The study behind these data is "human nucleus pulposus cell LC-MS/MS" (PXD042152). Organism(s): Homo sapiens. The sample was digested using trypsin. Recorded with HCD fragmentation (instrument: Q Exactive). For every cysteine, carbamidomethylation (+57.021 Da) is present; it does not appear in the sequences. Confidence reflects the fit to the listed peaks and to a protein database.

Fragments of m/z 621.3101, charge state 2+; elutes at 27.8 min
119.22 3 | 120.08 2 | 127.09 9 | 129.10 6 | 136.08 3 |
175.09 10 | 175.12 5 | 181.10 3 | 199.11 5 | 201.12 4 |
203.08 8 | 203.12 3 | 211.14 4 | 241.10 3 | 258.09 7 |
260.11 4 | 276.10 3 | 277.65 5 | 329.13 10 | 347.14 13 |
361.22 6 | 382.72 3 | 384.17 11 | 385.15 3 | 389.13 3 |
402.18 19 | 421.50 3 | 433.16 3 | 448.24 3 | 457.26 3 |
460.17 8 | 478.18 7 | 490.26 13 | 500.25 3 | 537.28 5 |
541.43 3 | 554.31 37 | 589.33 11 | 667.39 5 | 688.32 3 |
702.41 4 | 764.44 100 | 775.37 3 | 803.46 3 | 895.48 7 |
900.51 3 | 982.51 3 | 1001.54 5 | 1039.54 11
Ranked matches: {"AMGSMPLPPQGR": 0.99}
PTMs: none
Formula: C52H88N16O15S2
Calculated mass: 1240.6056 Da
Intensity explained: 65%
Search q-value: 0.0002
From protein: Constitutive coactivator of PPAR-gamma-like protein 2 (FAM120C, Q9NX05)
Organism: Homo sapiens
Precursor neutral mass: 1240.606 Da
Order not shown by the fragments: A1-M2, P9-G11
Labelled peaks:
764.44 y7
554.31 y5
347.14 b4
1039.54 y10
329.13 b4-H2O
175.09 a2
203.08 b2
460.17 b5-H2O
895.48 y8
258.09 internal MGS-H2O
478.18 b5
175.12 y1
667.39 y6
537.28 y5-NH3
211.14 internal PL
260.11 b3
382.72 y7^2
982.51 y9
457.26 y4
276.10 internal MGS
448.24 y8^2
688.32 b7